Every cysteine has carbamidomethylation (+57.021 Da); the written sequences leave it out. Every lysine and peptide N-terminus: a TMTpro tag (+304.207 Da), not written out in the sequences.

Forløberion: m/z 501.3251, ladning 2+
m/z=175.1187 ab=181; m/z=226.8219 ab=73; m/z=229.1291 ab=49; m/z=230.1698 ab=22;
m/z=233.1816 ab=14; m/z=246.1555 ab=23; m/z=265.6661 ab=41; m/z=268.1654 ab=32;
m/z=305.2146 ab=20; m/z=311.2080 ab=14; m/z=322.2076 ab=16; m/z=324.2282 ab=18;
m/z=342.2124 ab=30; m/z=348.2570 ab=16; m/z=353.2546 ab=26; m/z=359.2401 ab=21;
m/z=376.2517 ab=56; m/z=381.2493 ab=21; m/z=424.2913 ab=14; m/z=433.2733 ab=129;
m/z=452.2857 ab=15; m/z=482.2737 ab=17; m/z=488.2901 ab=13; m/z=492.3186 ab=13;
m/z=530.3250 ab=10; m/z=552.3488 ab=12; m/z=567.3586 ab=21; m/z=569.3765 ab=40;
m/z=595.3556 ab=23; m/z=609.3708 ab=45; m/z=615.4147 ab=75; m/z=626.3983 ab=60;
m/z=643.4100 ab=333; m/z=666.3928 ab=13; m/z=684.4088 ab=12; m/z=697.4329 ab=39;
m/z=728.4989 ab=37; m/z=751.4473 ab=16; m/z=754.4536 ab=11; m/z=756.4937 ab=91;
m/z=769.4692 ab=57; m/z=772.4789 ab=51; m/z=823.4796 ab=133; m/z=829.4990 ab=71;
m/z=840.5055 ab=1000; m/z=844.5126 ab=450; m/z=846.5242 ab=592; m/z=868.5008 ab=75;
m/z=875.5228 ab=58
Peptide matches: {"AGPLIAR": "99%"}
Modified residues: only the fixed ones
Backbone bonds with an ion: 6 of 6
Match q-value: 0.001
Stretches of unproven order: none
Fragment assignments:
175.1187	y1
246.1555	y2
359.2401	y3
569.3765	y5
626.3983	y6
376.2517	b1
433.2733	b2
530.3250	b3
643.4100	b4
756.4937	b5
229.1291	y2-NH3
342.2124	y3-NH3
552.3488	y5-NH3
609.3708	y6-NH3
348.2570	a1
615.4147	a4
728.4989	a5
492.3186	prec-H2O 2+
268.1654	internal GPL
324.2282	internal PLI
381.2493	internal GPLI
305.2146	cleaved tag

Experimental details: Proteolytic enzyme: trypsin. Spectra were acquired on Orbitrap Fusion Lumos.